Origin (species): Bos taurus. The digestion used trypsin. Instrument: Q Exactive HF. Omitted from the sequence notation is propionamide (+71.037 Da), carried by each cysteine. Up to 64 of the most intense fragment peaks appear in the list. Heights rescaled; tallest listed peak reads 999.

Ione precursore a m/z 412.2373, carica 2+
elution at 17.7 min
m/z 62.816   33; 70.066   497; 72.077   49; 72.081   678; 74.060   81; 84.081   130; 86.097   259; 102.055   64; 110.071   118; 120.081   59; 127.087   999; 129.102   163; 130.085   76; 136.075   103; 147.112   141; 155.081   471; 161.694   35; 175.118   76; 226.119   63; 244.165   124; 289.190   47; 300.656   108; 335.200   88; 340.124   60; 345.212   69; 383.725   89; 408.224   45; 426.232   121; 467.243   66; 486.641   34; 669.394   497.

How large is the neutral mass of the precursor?
822.460 Da, calculated as (m/z − 1.00728) × 2.

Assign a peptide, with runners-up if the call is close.
GPPQVTPK [95%]

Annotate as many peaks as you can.
147.11: y1 | 244.17: y2 | 345.21: y3 | 669.39: y6 | 335.20: y6^2+ | 383.73: y7^2+ | 155.08: b2 | 129.10: y1-H2O | 130.09: y1-NH3 | 127.09: a2 | 226.12: PQ internal | 426.23: PQVT internal | 70.07: Imm-P | 72.08: Imm-V | 74.06: Imm-T | 84.08: Imm-K-NH3

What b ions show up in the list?
b2.

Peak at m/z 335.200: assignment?
The annotation at m/z 335.200 is y6^2+, which stands for the last 6 residues (PQVTPK), charge 2+.

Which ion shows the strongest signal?
Ion a2 is the peak at m/z 127.087: the first 2 residues (GP), charge 1+, minus CO.

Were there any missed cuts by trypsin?
No.